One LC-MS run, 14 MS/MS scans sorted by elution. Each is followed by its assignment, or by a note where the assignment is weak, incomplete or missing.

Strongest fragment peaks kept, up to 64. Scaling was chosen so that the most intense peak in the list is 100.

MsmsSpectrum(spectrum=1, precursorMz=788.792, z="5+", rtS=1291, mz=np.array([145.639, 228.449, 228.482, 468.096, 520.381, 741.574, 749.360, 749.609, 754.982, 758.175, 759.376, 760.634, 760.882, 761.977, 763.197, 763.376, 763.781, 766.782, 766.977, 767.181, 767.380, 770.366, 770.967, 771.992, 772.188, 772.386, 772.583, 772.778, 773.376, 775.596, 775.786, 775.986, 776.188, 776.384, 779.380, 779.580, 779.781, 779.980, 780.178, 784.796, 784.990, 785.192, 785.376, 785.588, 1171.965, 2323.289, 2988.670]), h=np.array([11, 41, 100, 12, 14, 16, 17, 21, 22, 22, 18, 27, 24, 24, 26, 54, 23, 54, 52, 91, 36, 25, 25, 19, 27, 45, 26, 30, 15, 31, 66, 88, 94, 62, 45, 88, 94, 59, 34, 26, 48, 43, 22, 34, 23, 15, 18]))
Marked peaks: no assignments
Candidate: no confident match

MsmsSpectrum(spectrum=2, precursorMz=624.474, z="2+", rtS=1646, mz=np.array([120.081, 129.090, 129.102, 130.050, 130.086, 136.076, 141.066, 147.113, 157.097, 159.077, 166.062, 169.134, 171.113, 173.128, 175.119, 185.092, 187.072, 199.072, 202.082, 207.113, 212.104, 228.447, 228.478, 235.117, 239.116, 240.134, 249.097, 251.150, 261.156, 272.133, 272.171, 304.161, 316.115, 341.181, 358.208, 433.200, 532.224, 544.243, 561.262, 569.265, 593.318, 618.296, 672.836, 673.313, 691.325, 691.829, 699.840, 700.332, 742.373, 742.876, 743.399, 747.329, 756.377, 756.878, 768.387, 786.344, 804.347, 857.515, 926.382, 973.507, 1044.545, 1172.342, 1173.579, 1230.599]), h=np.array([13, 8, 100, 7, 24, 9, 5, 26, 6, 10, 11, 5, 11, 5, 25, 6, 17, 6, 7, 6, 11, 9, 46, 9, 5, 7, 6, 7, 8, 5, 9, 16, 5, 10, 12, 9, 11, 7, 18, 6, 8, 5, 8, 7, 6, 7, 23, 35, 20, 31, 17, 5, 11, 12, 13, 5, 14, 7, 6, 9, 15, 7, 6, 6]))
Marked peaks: no assignments
Candidate: not identified

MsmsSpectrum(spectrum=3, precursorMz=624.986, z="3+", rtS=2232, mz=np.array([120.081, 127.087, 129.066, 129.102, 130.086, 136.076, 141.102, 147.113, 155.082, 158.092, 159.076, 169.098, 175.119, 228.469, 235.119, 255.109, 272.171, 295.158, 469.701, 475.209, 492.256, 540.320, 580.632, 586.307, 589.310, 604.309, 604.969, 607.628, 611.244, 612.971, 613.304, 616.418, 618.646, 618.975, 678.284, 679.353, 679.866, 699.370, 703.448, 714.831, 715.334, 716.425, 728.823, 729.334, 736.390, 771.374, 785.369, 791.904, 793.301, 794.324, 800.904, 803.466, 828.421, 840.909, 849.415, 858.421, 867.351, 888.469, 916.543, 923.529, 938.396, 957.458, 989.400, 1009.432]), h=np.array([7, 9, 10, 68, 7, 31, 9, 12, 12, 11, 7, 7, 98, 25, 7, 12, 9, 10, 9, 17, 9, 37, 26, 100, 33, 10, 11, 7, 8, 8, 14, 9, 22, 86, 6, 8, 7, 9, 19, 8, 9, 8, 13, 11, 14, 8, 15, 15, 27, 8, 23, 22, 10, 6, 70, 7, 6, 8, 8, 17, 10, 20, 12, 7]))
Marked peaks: no assignments
Candidate: unassigned

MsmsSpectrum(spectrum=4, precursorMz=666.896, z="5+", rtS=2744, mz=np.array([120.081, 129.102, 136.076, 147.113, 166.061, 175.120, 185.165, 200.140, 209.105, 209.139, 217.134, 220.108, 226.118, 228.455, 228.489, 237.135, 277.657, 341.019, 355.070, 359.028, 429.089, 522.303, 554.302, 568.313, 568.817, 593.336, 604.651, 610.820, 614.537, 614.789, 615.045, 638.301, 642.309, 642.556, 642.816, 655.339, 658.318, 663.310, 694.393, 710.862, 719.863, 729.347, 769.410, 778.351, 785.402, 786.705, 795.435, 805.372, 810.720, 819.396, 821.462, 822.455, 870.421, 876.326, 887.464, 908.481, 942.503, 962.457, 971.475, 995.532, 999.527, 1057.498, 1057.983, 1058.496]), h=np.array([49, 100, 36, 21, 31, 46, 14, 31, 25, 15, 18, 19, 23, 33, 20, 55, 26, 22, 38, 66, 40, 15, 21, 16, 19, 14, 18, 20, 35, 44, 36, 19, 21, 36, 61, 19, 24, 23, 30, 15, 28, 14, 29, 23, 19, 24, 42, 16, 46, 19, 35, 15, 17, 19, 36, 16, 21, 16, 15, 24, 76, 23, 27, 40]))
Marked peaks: no assignments
Candidate: no reliable match

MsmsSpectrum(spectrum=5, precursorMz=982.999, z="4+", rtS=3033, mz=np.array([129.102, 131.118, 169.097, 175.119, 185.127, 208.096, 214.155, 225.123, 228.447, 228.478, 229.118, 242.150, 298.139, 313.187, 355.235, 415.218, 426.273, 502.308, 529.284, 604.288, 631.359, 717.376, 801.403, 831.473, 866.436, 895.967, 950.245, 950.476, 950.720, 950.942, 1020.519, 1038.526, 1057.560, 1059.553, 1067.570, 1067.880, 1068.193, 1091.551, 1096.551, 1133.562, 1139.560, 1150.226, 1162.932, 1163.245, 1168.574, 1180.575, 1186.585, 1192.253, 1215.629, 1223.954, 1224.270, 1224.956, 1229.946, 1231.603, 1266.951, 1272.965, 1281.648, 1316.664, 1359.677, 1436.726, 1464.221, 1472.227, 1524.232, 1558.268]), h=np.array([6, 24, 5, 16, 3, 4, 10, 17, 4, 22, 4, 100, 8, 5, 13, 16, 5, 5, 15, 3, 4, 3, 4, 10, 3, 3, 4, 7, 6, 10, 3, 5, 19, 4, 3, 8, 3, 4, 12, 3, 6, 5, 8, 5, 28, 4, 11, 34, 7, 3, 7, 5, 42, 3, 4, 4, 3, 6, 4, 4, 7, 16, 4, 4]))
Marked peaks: no assignments
Candidate: no peptide assigned

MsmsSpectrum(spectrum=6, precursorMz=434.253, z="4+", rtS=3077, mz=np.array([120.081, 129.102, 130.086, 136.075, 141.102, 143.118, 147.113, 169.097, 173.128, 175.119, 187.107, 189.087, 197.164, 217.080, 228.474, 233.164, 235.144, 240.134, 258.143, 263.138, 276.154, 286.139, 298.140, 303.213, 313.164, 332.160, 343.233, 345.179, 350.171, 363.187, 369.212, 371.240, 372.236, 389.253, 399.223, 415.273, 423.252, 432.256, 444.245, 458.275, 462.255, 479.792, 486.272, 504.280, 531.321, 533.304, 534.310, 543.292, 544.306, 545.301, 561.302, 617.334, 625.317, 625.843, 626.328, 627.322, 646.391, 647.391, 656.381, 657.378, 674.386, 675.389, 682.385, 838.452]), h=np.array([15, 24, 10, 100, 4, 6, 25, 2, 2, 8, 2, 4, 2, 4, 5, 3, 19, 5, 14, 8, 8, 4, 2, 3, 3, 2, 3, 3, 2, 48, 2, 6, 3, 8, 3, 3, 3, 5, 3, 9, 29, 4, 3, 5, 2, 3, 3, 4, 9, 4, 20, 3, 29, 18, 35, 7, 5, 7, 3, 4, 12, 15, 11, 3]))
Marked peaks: no assignments
Candidate: none found
Some peaks fit a peptide that may have been co-isolated: KFLDGIYVSEK (3+), giving y1 147.11, y2 276.15, y3 363.19, b3 389.25, y4 462.26, b4 504.28, b5 561.30, y5 625.32, b6 674.39

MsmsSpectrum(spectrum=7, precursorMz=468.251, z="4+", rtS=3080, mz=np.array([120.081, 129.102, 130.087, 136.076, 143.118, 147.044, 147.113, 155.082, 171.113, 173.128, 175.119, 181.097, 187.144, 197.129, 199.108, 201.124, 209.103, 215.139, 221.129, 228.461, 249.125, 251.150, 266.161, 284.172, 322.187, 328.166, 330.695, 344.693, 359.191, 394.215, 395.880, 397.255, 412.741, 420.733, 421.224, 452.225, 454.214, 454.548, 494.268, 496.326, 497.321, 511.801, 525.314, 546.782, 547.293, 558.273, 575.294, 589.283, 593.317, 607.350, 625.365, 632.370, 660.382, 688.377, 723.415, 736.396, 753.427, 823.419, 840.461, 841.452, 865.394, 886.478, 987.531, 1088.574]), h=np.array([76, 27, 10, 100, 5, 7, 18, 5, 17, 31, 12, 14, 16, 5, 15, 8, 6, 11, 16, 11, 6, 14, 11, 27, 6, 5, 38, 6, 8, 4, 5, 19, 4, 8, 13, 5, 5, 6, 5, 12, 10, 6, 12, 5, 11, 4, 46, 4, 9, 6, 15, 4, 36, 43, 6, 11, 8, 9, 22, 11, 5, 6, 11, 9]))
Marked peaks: no assignments
Candidate: no confident match

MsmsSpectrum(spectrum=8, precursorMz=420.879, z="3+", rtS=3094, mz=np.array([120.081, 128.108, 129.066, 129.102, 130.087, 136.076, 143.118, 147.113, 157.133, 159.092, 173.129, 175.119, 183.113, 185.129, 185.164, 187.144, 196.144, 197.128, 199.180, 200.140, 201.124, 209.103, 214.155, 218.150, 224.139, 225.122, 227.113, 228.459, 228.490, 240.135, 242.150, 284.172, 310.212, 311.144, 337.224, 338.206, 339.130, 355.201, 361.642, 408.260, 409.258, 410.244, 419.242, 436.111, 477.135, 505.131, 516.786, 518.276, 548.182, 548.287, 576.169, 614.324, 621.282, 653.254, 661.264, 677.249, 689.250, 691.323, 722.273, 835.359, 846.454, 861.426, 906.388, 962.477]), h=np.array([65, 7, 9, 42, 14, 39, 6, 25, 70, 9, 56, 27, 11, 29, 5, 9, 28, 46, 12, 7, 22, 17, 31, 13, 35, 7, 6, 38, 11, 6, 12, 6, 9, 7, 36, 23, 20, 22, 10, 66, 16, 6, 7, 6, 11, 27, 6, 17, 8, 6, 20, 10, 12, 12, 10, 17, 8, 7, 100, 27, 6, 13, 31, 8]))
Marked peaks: no assignments
Candidate: unknown

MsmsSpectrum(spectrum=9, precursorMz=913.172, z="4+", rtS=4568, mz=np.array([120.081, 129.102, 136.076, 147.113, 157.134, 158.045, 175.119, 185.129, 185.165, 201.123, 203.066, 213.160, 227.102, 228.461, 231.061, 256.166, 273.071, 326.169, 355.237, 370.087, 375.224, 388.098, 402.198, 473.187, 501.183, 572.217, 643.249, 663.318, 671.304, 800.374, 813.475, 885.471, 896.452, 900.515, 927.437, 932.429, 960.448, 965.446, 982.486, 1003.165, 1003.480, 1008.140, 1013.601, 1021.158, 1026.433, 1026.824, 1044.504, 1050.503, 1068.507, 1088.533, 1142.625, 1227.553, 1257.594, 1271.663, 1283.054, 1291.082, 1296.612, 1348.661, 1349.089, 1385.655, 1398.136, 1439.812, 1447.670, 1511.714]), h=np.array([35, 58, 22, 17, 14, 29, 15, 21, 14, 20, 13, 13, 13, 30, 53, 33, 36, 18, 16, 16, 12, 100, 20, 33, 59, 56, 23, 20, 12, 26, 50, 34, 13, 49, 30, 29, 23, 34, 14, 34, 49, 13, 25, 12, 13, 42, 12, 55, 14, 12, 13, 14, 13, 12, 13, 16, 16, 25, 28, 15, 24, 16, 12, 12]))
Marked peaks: no assignments
Candidate: not identified

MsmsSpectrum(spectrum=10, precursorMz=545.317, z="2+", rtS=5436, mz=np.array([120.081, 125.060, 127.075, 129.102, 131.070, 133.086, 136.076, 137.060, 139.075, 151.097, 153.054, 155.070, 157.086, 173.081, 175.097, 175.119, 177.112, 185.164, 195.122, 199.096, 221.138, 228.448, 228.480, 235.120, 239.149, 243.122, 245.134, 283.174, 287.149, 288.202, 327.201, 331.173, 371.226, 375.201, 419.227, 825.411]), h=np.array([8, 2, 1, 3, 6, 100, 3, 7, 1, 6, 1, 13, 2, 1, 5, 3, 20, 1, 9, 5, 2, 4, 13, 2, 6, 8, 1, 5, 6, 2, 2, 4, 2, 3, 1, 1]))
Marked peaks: no assignments
Candidate: no confident match

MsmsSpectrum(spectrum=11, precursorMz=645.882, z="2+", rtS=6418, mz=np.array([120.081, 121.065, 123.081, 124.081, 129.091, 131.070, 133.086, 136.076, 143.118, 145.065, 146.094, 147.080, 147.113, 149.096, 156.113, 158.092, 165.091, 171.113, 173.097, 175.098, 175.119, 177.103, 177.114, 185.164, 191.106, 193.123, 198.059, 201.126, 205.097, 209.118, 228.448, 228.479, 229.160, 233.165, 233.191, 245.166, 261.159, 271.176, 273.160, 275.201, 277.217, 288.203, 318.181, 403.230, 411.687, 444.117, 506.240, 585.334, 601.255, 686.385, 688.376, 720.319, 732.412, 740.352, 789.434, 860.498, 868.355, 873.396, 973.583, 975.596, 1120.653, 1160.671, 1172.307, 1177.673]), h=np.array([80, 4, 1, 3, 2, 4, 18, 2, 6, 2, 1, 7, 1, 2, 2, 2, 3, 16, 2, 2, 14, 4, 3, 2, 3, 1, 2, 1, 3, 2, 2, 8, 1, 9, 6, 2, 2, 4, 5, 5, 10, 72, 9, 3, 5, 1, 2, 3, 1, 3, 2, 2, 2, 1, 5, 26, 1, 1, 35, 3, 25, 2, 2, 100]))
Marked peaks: no assignments
Candidate: not identified

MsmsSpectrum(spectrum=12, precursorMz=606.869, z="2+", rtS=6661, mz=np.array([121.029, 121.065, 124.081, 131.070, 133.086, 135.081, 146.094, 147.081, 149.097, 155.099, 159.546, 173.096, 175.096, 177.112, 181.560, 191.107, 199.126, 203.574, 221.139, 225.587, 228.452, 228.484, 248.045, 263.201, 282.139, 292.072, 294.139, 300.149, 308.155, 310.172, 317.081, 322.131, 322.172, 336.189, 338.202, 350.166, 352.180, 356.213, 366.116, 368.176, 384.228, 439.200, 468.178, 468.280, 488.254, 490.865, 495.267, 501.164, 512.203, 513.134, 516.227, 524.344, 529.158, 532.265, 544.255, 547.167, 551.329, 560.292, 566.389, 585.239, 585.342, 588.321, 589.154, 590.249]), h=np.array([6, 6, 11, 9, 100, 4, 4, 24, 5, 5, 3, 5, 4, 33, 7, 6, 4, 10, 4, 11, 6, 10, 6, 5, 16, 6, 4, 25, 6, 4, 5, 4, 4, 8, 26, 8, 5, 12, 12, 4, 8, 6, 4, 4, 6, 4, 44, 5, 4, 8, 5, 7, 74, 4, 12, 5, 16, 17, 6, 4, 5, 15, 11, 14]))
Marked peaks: no assignments
Candidate: unassigned

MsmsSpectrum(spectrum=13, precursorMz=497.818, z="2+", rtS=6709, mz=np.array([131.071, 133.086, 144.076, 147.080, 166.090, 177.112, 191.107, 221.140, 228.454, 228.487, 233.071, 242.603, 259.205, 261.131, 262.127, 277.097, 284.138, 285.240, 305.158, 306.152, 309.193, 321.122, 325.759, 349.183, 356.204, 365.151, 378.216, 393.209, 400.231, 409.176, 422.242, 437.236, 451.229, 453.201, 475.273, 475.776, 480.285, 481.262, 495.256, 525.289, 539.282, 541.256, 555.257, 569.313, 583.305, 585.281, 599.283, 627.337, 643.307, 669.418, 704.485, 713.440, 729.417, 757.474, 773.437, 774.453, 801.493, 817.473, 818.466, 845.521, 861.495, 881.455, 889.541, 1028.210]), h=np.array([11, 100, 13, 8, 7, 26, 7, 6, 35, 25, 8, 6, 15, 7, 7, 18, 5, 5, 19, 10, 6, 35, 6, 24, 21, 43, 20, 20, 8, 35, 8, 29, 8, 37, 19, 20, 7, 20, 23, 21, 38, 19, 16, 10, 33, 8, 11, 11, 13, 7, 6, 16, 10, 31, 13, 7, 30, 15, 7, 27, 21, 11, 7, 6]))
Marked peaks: no assignments
Candidate: unknown

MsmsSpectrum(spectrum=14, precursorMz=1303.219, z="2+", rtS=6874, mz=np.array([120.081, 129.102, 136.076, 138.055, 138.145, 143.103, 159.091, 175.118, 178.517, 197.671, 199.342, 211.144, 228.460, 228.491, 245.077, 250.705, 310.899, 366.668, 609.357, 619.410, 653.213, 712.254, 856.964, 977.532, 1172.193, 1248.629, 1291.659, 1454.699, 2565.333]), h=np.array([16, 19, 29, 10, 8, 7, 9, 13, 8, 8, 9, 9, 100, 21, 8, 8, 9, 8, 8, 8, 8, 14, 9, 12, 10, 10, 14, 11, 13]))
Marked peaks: no assignments
Candidate: not identified

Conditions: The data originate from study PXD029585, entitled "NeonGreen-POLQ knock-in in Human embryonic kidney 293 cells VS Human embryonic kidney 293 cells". Organism of origin: Homo sapiens. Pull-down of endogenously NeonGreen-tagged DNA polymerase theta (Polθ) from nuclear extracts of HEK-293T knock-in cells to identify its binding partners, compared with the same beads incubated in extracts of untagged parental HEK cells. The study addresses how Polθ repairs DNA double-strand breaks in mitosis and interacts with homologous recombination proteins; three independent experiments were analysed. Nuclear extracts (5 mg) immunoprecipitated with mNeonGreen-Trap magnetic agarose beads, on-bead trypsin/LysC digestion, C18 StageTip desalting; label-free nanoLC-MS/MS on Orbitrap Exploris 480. Conditions of this sample: strain: HEK-293T; material: nuclear extract; extract: mNeonGreen-Trap immunoprecipitation. Digestion enzyme: trypsin. Peptides were fragmented with HCD and the spectra were recorded on Orbitrap Exploris 480.